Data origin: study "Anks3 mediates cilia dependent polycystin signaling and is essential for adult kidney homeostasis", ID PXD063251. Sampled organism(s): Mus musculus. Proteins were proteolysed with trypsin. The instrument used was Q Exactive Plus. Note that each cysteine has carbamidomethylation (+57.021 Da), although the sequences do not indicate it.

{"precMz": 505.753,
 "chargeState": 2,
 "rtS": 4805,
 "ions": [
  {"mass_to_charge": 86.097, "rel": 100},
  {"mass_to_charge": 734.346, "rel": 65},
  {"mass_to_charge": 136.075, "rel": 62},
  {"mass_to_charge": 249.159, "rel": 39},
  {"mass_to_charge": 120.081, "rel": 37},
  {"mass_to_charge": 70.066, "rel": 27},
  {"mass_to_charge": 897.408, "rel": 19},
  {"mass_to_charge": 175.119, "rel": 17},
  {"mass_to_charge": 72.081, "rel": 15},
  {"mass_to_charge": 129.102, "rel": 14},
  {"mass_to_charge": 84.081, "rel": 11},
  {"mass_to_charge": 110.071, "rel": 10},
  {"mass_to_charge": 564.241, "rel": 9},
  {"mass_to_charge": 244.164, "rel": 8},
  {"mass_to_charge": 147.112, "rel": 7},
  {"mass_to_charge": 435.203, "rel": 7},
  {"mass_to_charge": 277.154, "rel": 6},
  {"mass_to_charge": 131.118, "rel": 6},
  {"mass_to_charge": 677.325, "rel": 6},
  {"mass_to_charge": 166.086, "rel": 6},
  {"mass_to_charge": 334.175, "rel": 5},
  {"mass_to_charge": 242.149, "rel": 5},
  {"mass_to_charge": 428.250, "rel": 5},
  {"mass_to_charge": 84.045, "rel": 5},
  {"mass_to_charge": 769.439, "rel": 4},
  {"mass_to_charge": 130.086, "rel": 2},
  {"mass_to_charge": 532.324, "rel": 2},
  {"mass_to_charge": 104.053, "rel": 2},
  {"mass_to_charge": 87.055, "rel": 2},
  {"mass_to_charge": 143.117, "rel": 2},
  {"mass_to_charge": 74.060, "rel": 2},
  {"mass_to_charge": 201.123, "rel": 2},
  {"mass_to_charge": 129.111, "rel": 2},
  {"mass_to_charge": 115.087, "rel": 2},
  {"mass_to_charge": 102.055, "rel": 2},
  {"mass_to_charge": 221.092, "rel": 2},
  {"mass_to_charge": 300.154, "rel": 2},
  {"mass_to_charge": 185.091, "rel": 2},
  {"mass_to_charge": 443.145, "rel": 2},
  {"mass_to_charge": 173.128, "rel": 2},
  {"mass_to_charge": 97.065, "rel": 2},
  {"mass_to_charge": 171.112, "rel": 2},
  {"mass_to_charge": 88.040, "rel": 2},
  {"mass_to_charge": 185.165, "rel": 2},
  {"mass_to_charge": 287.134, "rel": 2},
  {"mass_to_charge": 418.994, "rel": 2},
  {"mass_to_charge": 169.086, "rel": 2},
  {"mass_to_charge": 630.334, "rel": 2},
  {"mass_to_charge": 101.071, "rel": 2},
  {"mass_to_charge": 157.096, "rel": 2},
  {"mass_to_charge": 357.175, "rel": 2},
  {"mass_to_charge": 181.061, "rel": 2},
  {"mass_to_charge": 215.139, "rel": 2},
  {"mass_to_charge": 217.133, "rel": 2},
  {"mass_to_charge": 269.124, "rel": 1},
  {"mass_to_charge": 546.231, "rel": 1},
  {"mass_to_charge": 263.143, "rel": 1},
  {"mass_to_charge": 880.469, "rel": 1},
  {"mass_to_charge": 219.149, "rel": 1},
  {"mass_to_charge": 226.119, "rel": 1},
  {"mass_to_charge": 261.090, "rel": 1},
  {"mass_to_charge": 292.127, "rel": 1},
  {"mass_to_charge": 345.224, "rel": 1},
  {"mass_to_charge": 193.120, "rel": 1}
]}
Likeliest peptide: LYGLEMER - 99%
Monoisotopic mass: 1009.4903 Da
Bonds covered: 6 of 7
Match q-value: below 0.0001
Order taken from the database: M6-E7
Annotated peaks: 84.045 is Imm-E-H2O; 86.097 is Imm-L/I; 102.055 is Imm-E; 104.053 is Imm-M; 136.075 is Imm-Y; 143.117 is int(GL-CO); 171.112 is int(GL); 175.119 is y1; 221.092 is int(YG); 249.159 is a2; 261.090 is int(EM); 277.154 is b2; 287.134 is y2-NH3; 300.154 is int(GLE); 334.175 is b3; 435.203 is y3; 546.231 is y4-H2O; 564.241 is y4; 677.325 is y5; 734.346 is y6; 897.408 is y7